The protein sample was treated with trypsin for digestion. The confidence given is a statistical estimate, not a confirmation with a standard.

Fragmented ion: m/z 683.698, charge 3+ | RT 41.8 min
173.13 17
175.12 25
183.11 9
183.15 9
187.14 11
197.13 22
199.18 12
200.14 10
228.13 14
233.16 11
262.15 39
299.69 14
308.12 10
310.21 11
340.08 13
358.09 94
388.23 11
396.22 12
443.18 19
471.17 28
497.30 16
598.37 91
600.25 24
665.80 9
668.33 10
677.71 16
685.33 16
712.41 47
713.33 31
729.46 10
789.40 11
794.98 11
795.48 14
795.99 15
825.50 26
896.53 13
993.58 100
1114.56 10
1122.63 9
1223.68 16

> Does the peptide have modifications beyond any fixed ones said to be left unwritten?
Modified: yes (carbamidomethylation on C2).

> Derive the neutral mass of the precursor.
That works out to 2048.072 Da: (m/z − 1.00728) × 3.

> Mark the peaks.
175.12 -> y1, 197.13 -> int PV, 200.14 -> int LN-CO, 228.13 -> int LN, 299.69 -> y5²⁺, 310.21 -> int PVL, 388.23 -> y3, 396.22 -> int PALN, 497.30 -> y9²⁺, 598.37 -> y5, 600.25 -> b6, 685.33 -> a7, 712.41 -> y6, 713.33 -> b7, 825.50 -> y7, 896.53 -> y8, 993.58 -> y9, 1122.63 -> y10, 1223.68 -> y11

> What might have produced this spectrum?
  AC[+57.0215]DGPVLITEPALNPLVNR (near certain)

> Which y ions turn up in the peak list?
y1, y3, y5, y6, y7, y8, y9, y10 and y11.

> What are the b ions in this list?
b6 and b7.

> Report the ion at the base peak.
At m/z 993.58: y9, corresponding to the last 9 residues (PALNPLVNR), charge 1+.

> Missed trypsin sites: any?
Zero missed sites.